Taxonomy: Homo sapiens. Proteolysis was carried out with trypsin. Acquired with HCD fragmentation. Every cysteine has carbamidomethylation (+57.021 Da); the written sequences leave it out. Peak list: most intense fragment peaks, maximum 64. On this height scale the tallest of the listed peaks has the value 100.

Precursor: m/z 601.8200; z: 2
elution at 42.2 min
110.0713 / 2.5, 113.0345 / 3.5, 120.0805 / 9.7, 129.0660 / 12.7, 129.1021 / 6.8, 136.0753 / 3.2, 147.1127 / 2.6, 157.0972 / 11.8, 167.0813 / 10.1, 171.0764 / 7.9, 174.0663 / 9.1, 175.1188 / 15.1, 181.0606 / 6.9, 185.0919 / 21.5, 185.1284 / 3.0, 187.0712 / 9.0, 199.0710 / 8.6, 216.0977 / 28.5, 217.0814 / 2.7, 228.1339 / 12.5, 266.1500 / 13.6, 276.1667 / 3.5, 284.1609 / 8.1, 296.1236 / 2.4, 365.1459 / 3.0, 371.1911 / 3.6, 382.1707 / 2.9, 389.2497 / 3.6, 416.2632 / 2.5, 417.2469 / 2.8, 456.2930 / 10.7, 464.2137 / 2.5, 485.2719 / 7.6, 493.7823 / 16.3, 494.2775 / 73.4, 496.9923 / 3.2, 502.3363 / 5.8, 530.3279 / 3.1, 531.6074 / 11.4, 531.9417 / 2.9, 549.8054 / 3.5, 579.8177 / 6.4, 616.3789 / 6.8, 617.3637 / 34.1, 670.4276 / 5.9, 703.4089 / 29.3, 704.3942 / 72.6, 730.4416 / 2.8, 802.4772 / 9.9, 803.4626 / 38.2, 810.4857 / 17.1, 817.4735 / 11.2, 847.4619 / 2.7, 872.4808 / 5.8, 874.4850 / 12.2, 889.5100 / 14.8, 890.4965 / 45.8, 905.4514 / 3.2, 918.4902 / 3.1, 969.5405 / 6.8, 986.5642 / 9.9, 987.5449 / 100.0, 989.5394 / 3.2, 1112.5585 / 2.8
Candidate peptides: {"TNPSVSSLLQ[Deamidated]R": "confident, 99%"}
Formula: C50H87N15O19 | Theoretical neutral mass: 1201.6303 Da | Observed mass: 1201.625 Da | Order not shown by the fragments: T1-N2, L9-Q10
Peak labels:
m/z 987.5449: y9
m/z 494.2775: y9++
m/z 704.3942: y6
m/z 890.4965: y8
m/z 803.4626: y7
m/z 617.3637: y5
m/z 216.0977: b2
m/z 185.0919: int PS
m/z 175.1188: y1
m/z 266.1500: int PSV-H2O
m/z 157.0972: int PS-CO
m/z 167.0813: int PS-H2O
m/z 199.0710: b2-NH3
m/z 284.1609: int PSV
m/z 485.2719: y9-H2O++
m/z 969.5405: y9-H2O
m/z 872.4808: y8-H2O
m/z 371.1911: int PSVS
m/z 530.3279: y4
m/z 382.1707: b4-H2O
m/z 417.2469: y3
m/z 296.1236: b3-NH3